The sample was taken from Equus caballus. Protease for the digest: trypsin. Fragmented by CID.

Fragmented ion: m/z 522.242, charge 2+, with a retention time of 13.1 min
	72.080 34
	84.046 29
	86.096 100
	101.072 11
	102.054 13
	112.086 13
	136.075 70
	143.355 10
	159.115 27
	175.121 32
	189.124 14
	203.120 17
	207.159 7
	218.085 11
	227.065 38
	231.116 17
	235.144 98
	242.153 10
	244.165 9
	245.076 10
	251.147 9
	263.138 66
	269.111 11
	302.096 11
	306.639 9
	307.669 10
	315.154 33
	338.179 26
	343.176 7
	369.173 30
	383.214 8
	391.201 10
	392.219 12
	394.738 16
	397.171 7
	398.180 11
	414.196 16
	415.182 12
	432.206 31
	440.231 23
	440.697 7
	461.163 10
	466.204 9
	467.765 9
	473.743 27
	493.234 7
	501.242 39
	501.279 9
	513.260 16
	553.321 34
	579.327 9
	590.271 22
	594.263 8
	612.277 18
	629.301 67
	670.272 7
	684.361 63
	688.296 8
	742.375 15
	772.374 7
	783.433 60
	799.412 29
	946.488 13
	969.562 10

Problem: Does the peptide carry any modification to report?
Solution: No reportable modification.

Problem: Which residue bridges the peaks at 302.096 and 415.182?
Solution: Taking the difference yields 113.086, in agreement with leucine or isoleucine (L/I), residue mass 113.084.

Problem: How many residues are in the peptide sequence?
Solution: The peptide is 8 residues long.

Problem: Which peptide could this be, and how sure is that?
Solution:
1. EDGLQYYR (confidence 99%)

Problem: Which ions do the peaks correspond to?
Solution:
- 86.096: immonium L/I
- 136.075: immonium Y
- 629.301: y4
- 501.242: y3
- 227.065: b2-H2O
- 315.154: y4++
- 175.121: y1
- 799.412: y6
- 84.046: immonium E-H2O
- 338.179: y2
- 612.277: y4-NH3
- 414.196: DGLQ internal
- 742.375: y5
- 102.054: a1
- 112.086: immonium R-NH3
- 415.182: b4
- 302.096: b3
- 101.072: immonium Q
- 245.076: b2
- 306.639: y4-NH3++
- 688.296: b6-H2O
- 397.171: b4-H2O

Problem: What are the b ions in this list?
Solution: b2, b3 and b4.

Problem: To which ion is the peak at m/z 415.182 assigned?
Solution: For m/z 415.182, the assignment is b4: the first 4 residues (EDGL), charge 1+.

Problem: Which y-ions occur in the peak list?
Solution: y1, y2, y3, y4, y5 and y6.

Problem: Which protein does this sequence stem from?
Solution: Pyruvate dehydrogenase E1 component subunit alpha (PDHA2, A0A5F5PZG6), residues 108 to 115.